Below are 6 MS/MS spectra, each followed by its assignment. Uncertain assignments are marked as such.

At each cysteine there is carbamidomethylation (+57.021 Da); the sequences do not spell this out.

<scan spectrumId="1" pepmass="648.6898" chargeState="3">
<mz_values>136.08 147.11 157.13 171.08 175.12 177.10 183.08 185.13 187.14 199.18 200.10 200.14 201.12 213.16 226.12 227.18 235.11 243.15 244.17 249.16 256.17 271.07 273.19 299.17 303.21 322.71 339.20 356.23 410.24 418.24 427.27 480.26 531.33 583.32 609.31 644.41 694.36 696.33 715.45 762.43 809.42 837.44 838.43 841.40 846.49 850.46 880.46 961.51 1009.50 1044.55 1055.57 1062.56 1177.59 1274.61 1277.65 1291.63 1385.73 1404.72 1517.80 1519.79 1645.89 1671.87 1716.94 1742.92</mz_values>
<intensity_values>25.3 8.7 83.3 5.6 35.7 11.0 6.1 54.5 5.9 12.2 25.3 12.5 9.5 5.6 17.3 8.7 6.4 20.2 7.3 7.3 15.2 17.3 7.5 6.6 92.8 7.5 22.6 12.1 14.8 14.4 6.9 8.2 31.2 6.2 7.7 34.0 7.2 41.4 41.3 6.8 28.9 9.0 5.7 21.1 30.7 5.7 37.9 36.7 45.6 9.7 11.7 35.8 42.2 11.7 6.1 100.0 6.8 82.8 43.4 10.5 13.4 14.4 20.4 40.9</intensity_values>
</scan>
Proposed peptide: AIAK(+43.01)LLNDTDMAIIDKR [probable, 90%]
Mass error: -1.8 ppm
What each peak is: 1291.63 y11 | 303.21 y2 | 157.13 a2 | 1404.72 y12 | 185.13 b2 | 1517.80 y13 | 1177.59 y10 | 715.45 y6 | 1742.92 y15-NH3 | 961.51 y8 | 1062.56 y9 | 175.12 y1 | 644.41 y5 | 531.33 y4 | 846.49 y7 | 243.15 AK(+43.01) internal | 256.17 b3 | 410.24 b4-NH3 | 1671.87 y14-NH3 | 418.24 y3 | 199.18 LL-CO internal | 356.23 IAK(+43.01) internal | 1274.61 y11-NH3 | 1044.55 y9-H2O | 227.18 LL internal | 322.71 y5++ | 427.27 b4

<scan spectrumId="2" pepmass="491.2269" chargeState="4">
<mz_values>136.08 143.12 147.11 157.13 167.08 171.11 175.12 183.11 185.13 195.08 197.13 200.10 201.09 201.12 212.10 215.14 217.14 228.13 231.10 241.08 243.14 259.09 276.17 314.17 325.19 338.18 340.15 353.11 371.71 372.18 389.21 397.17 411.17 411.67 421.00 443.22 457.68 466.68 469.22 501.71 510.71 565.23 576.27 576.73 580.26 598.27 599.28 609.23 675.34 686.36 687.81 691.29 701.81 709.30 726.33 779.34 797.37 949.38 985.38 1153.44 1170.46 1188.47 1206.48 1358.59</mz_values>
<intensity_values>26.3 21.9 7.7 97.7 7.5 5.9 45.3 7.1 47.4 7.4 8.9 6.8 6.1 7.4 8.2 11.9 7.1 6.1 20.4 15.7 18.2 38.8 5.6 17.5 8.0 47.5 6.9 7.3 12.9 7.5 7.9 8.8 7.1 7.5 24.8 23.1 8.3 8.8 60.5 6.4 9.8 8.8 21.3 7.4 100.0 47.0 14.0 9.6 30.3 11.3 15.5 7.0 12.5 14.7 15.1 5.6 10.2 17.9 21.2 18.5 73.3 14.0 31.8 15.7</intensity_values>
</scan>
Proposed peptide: no confident match

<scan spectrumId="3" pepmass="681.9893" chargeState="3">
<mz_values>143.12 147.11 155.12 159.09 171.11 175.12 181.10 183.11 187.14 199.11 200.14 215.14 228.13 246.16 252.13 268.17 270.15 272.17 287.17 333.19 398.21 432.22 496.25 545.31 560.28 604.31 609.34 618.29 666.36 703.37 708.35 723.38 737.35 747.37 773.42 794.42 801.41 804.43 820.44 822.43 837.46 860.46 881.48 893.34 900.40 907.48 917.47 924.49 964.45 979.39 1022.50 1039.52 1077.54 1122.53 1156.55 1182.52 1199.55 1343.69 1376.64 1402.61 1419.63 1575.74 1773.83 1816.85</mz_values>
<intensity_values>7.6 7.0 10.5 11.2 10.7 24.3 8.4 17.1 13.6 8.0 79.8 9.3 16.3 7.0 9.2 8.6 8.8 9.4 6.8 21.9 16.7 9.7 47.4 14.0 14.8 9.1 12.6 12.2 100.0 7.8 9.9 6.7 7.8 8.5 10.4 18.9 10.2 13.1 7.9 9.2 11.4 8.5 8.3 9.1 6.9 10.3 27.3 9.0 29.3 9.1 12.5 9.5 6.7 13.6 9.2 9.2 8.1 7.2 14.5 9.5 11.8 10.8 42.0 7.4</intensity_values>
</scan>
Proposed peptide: NLPTAQGYCDSK(+43.01)GLYSAR [probable, 90%]
Mass error: -0.9 ppm
What each peak is: 666.36 y6 | 200.14 a2 | 496.25 y4 | 175.12 y1 | 333.19 y3 | 398.21 PTAQ internal | 228.13 b2 | 609.34 y5 | 1022.50 y9-NH3 | 618.29 PTAQGY internal | 1419.63 y12 | 837.46 y7 | 171.11 GL internal | 1039.52 y9 | 1402.61 y12-NH3 | 1182.52 y10-NH3 | 252.13 PTA-H2O internal | 924.49 y8 | 270.15 PTA internal | 181.10 PT-H2O internal | 1199.55 y10 | 199.11 PT internal | 820.44 y7-NH3 | 143.12 GL-CO internal | 246.16 y2 | 900.40 y16-NH3++

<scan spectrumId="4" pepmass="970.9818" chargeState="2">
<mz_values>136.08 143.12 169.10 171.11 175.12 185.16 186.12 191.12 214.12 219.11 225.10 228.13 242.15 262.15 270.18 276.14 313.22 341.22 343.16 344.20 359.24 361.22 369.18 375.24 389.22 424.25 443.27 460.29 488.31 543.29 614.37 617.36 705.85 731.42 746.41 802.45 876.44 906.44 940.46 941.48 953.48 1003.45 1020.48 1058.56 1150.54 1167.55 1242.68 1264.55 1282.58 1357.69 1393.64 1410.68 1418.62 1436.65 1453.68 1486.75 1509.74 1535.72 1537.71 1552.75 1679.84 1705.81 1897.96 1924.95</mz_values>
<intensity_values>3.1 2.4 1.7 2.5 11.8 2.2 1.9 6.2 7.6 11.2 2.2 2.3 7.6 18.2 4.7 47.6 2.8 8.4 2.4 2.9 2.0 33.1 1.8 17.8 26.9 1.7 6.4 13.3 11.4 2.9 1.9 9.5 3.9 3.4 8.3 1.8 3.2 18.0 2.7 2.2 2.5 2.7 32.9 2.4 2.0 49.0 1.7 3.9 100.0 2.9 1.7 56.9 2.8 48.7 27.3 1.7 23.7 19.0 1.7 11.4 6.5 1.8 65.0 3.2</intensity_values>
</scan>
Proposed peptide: FAGLVK(+43.01)DFNCEEIISR [probable, 90%]
Mass error: +1.5 ppm
What each peak is: 1282.58 y10 | 1167.55 y9 | 1436.65 y11-NH3 | 276.14 b3 | 361.22 a4 | 1020.48 y8 | 1453.68 y11 | 389.22 b4 | 1535.72 y12-NH3 | 262.15 y2 | 906.44 y7 | 375.24 y3 | 175.12 y1 | 1552.75 y12 | 219.11 b2 | 617.36 y5 | 341.22 AGLV internal | 746.41 y6 | 242.15 AGL internal | 191.12 a2 | 1003.45 y8-NH3 | 171.11 GL internal | 143.12 GL-CO internal

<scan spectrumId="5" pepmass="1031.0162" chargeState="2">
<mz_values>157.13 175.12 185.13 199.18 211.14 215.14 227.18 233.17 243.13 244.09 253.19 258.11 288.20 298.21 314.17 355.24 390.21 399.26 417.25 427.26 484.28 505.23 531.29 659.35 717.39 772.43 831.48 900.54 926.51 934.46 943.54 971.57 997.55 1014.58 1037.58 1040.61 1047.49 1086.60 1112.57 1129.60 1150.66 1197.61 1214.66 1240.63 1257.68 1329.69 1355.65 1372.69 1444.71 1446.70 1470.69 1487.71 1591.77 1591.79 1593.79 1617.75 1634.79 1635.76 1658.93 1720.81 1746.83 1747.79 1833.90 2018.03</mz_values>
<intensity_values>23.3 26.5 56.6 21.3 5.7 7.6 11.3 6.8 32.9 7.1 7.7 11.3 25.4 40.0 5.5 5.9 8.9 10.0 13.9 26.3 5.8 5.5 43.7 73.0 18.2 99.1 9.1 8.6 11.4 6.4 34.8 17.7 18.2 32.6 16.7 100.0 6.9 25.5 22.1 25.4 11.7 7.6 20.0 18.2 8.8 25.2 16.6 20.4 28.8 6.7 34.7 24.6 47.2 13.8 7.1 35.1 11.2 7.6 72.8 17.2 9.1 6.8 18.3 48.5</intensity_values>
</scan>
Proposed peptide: ALLEFDDQDAK(+43.01)LQNEIR [probable, 90%]
Mass error: +0.2 ppm
What each peak is: 772.43 y6 | 659.35 y5 | 185.13 b2 | 531.29 y4 | 298.21 b3 | 1617.75 y13-NH3 | 943.54 y7 | 1470.69 y12-NH3 | 243.13 LE internal | 1014.58 y8 | 175.12 y1 | 427.26 b4 | 288.20 y2 | 1129.60 y9 | 1487.71 y12 | 157.13 a2 | 1112.57 y9-NH3 | 199.18 LL-CO internal | 1372.69 y11 | 1240.63 y10-NH3 | 997.55 y8-NH3 | 1355.65 y11-NH3 | 417.25 y3 | 926.51 y7-NH3 | 227.18 LL internal | 1634.79 y13 | 399.26 a4 | 390.21 LEF internal | 215.14 LE-CO internal | 244.09 DQ internal | 505.23 LEFD internal

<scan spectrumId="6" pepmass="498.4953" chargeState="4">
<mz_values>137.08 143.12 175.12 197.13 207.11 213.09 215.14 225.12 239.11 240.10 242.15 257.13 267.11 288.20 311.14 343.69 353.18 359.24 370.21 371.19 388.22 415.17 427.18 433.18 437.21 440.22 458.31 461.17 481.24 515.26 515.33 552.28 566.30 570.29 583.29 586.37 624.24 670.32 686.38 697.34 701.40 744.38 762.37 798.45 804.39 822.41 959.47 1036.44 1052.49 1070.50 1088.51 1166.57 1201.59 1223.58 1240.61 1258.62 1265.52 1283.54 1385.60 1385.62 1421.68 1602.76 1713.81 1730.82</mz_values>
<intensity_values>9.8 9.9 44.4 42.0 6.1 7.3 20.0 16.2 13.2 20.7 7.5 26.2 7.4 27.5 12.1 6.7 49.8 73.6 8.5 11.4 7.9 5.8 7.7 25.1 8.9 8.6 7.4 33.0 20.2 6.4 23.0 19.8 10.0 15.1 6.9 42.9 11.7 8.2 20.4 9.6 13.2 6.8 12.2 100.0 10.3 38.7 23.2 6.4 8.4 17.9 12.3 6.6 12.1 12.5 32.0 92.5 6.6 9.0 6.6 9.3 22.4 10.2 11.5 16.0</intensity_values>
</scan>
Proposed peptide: EIQQAYGIEHPDAGVALR and an aluminium ion in place of three protons (+23.958 Da), position not fixed by the fragments [probable, 90%]
What each peak is: 798.45 y8 | 1258.62 y12 | 359.24 y3 | 353.18 b3-H2O | 175.12 y1 | 586.37 y6 | 461.17 GIE(+23.96)H internal | 1240.61 y12-H2O | 288.20 y2 | 257.13 QQ internal | 515.33 y5 | 1421.68 y13 | 481.24 b4-H2O | 215.14 a2 | 552.28 b5-H2O | 1070.50 y10-H2O | 225.12 b2-H2O | 1730.82 y16-H2O | 570.29 b5 | 701.40 y7 | 1088.51 y10 | 1201.59 y11 | 371.19 b3 | 1602.76 y15-H2O | 440.22 PDAGV internal | 370.21 IQQ internal | 242.15 IQ internal | 458.31 y4 | 213.09 PD internal

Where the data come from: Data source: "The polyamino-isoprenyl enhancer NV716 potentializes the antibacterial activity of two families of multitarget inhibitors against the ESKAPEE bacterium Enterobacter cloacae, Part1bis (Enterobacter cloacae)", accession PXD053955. The analysed material came from Enterobacter cloacae. For digestion, trypsin was used. Which instrument? Q Exactive Plus. Fragment m/z values are singly charged equivalents where a charge could be assigned, and as recorded otherwise.